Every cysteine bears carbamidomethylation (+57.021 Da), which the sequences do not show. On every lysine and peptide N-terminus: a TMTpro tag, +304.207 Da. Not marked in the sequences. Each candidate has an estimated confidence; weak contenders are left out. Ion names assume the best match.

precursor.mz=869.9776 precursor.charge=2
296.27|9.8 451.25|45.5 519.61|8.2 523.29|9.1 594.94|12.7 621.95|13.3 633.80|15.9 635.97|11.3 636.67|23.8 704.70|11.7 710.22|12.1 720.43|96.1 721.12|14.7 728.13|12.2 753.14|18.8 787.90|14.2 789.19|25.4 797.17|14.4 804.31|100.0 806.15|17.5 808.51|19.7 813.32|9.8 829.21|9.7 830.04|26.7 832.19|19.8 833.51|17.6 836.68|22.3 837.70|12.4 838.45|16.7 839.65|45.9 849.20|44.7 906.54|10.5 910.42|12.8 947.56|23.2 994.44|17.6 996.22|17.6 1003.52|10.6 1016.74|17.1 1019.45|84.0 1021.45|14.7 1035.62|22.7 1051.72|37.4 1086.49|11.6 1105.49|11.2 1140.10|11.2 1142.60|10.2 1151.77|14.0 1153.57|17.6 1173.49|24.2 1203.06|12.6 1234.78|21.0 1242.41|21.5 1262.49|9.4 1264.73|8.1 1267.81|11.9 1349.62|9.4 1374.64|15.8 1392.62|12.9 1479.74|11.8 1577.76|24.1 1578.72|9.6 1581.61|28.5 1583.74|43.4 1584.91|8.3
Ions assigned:
451.25 → y1 +K
720.43 → y4 +PTA
849.20 → y5 +E
906.54 → y6 +G
1035.62 → y7 +E
1234.78 → y9 +AQ
833.51 → b5
1019.45 → b7 +GE
Candidates:
- AEAQEGEPTAK	98%
Modifications: only the fixed ones; Calculated mass: 1737.9394 Da; Mass error: +0.7 ppm; Explained intensity: 25%; Backbone bonds with an ion: 6 of 10; Taxon: Mus musculus

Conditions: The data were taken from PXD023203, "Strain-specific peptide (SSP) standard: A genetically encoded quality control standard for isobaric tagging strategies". Organism of origin: Mus musculus. Mouse liver proteins digested with trypsin, peptides labelled with TMTpro 16-plex, pooled 1:1 across channels, C18 SPE; Orbitrap Eclipse LC-MS with hrMS2, SPS-MS3 or RTS-MS3 acquisition, with or without FAIMS. Recorded for this sample: material: liver; mixed channels: liver from 8 mouse strains (129S1/SvImJ, A/J, C57BL/6J, CAST/EiJ, NOD/ShiLtJ, NZO/HlLtJ, PWK/PhJ, WSB/EiJ). The protease used was trypsin. The instrument in this experiment was Orbitrap Eclipse; ions were fragmented by CID. Fragment masses are of low resolution, good to about 0.5 m/z.